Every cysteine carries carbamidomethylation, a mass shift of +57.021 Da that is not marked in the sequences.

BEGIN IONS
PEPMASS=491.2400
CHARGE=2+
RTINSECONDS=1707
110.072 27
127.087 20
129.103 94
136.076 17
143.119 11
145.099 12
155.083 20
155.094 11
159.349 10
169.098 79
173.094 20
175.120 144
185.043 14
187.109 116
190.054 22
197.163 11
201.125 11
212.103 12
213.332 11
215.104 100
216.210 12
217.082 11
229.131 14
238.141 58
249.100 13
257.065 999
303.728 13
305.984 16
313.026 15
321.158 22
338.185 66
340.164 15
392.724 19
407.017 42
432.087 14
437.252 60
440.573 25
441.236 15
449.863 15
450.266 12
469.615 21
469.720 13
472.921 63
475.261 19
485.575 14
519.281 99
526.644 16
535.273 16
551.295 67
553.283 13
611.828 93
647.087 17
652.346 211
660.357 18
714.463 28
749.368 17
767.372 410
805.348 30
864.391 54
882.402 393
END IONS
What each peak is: [(175.120, "y1"), (338.185, "y2"), (437.252, "y3"), (551.295, "y4"), (652.346, "y5"), (767.372, "y6"), (882.402, "y7"), (215.104, "b2"), (321.158, "y2-17"), (749.368, "y6-18"), (864.391, "y7-18"), (187.109, "a2"), (217.082, "internal DT"), (136.076, "immonium Y")]
Rank 1: VDDTNVYR
Conf.: secure
Monoisotopic mass: 980.4563 Da; Precursor error: +9.3 ppm; From protein: Pre-mRNA-processing-splicing factor 8 (PRPF8, Q6P2Q9); Location: 1780-1787; Observed mass: 980.465 Da; Stretches of unproven order: none

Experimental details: Material from Homo sapiens was analysed. The experiment used HCD for fragmentation.